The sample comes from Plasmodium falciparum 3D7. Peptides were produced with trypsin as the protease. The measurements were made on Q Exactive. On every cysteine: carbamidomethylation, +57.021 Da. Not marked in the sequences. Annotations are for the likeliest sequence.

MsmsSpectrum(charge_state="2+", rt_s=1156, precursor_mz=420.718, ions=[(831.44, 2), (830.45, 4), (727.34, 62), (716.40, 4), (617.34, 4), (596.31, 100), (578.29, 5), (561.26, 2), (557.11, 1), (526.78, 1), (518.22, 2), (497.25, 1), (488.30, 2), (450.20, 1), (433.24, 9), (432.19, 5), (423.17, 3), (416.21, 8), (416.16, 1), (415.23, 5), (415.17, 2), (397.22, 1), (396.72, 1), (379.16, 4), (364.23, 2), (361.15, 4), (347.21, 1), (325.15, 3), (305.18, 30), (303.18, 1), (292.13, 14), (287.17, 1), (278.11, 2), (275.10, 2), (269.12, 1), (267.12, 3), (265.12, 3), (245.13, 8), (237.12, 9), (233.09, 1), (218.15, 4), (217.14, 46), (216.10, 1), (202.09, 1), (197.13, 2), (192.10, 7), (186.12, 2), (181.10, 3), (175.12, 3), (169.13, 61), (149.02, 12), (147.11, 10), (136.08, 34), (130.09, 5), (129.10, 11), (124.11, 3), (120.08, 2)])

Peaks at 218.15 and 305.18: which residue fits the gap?
The gap equals 87.03 and corresponds to serine (S), which has a residue mass of 87.03.

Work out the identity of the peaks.
y5 596.31, y6 727.34, a2 217.14, imm Y 136.08, y3 305.18, int YQ 292.13, y1-H2O 129.10, y1 147.11, y4 433.24, b2 245.13, y4-NH3 416.21, y1-NH3 130.09, y4-H2O 415.23, y5-H2O 578.29, y2 218.15, int YQS-H2O 361.15, int YQS 379.16, int YQSA 450.20, y3-H2O 287.17, int QS 216.10

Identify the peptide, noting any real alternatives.
IMYQSAK
Probability: 0.99
Other candidates: nothing close